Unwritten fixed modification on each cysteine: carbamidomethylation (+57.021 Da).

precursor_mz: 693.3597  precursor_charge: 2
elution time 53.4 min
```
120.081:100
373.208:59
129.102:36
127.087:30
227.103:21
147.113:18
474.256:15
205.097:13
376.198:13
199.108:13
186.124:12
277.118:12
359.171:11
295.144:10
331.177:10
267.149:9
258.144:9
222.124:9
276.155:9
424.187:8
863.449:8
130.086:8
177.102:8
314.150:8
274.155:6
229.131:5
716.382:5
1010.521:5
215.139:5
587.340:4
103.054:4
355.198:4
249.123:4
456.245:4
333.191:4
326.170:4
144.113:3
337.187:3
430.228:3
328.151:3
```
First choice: FGK(carb)FFEITPEK (strong)
Mods: carbamylation on K3 | Calculated monoisotopic mass: 1384.7027 Da | Precursor error: +1.5 ppm | Explained intensity: 82% | Bonds covered: 9 of 10 | Observed mass: 1384.705 Da
Labelled peaks: 120.081: imm(F), 129.102: y1-H2O, 130.086: y1-NH3, 147.113: y1, 177.102: a2, 199.108: TP internal, 205.097: b2, 215.139: IT internal, 227.103: PE internal, 229.131: GK(carb) internal, 249.123: FE-CO internal, 258.144: y2-H2O, 267.149: FF-CO internal, 276.155: y2, 277.118: FE internal, 295.144: FF internal, 328.151: TPE internal, 355.198: y3-H2O, 359.171: b3-NH3, 373.208: y3, 376.198: b3, 424.187: FFE internal, 456.245: y4-H2O, 474.256: y4, 587.340: y5, 716.382: y6, 863.449: y7, 1010.521: y8

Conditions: Peptides were generated by digestion with trypsin. The data were collected using HCD fragmentation.